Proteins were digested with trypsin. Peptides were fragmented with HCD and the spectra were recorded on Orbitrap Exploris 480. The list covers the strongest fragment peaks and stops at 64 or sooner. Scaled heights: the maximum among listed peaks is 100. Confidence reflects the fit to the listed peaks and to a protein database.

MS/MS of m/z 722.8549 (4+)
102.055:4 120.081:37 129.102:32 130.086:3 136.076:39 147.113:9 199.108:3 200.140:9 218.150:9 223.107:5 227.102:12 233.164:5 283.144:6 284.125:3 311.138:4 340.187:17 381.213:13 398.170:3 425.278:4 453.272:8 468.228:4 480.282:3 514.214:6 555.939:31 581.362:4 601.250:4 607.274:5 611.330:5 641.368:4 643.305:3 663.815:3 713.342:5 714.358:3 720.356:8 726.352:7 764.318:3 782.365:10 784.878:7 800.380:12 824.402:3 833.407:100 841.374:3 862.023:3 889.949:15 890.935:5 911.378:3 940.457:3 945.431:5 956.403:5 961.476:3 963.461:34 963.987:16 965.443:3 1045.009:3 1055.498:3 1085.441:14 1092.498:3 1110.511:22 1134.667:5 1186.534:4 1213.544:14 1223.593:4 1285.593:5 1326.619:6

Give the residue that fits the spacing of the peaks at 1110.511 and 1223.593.
That is a gap of 113.082, so it matches leucine or isoleucine (L/I) (residue mass 113.084).

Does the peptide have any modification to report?
No, none.

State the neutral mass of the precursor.
2887.390 Da, i.e. (m/z − 1.00728) × 4.

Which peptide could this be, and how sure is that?
AKPDATESYFLPELLKEDDDMVYAK
Confidence: high
Other possibilities: n/a

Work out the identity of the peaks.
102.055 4 imm E
120.081 37 imm F
129.102 32 y1-H2O
130.086 3 y1-NH3
136.076 39 imm Y
147.113 9 y1
199.108 3 PE-CO internal
200.140 9 b2
218.150 9 y2
223.107 5 ?
227.102 12 PE internal
233.164 5 ?
283.144 6 YF-CO internal
284.125 3 PDA internal
311.138 4 YF internal
340.187 17 LPE internal
381.213 13 y3
398.170 3 SYF internal
425.278 4 ?
453.272 8 LPEL internal
468.228 4 ?
480.282 3 y4
514.214 6 PDATE internal
555.939 31 y14+++
581.362 4 PELLK internal
601.250 4 PDATES internal
607.274 5 y10++
611.330 5 ?
641.368 4 ?
643.305 3 ?
663.815 3 y11++
713.342 5 b7
714.358 3 ?
720.356 8 y12++
726.352 7 y6
764.318 3 ?
782.365 10 b8-H2O
784.878 7 y13++
800.380 12 b8
824.402 3 y14-H2O++
833.407 100 y14++
841.374 3 y7
862.023 3 ?
889.949 15 y15++
890.935 5 ?
911.378 3 ?
940.457 3 ?
945.431 5 b9-H2O
956.403 5 y8
961.476 3 ?
963.461 34 ?
963.987 16 ?
965.443 3 ?
1045.009 3 y17++
1055.498 3 ?
1085.441 14 y9
1092.498 3 b10-H2O
1110.511 22 b10
1134.667 5 ?
1186.534 4 ?
1213.544 14 y10
1223.593 4 b11
1285.593 5 ?
1326.619 6 y11

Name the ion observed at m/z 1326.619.
The ion observed at m/z 1326.619 is y11. It represents the last 11 residues (LKEDDDMVYAK), charge 1+.

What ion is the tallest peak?
That's y14++ at m/z 833.407, in other words the last 14 residues (PELLKEDDDMVYAK), charge 2+.

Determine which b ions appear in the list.
b2, b7, b8, b10 and b11.

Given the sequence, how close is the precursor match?
By calculation the m/z is 722.8532, which means an error of +2.3 ppm.